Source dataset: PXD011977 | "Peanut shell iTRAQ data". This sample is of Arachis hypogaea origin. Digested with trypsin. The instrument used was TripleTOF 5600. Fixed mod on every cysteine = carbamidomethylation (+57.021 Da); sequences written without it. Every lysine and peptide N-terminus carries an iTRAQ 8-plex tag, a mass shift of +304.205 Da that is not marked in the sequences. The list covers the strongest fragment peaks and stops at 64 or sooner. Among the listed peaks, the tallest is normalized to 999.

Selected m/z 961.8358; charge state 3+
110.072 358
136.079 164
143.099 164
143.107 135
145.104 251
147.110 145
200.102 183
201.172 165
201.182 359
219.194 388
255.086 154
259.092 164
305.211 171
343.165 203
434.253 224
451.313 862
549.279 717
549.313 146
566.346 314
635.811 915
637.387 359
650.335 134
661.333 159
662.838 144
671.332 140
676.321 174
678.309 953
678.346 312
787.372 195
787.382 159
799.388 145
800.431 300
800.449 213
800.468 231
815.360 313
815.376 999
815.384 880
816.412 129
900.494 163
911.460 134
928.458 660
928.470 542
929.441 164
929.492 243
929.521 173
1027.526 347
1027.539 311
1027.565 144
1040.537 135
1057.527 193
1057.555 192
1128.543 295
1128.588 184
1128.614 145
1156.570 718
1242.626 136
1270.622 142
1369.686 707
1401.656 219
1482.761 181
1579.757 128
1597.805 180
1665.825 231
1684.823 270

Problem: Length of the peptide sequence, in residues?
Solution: Residue count: 20.

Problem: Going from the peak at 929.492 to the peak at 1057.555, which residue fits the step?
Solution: The gap equals 128.063 and corresponds to glutamine (Q), which has a residue mass of 128.059.

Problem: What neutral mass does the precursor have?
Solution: By the relation M = (m/z − 1.00728) × 3, M is 2882.486 Da.

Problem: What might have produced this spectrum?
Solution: EDEHLVENVLDSAAQEYADK
Confidence: 99%

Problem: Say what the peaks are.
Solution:
110.072,immonium H
200.102,AQ internal
305.211,intact tag
434.253,b1
451.313,y1
549.279,b2
549.313,y2-17
566.346,y2
635.811,b8^2+
637.387,y3
650.335,a3
800.449,y4
815.384,b4
911.460,y5-18
928.470,b5
929.492,y5
1027.539,b6
1040.537,y6-17
1057.555,y6
1128.588,y7
1156.570,b7
1242.626,a8
1270.622,b8
1369.686,b9
1401.656,y10
1482.761,b10
1597.805,b11
1684.823,b12

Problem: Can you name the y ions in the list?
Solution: y1, y2, y3, y4, y5, y6, y7 and y10.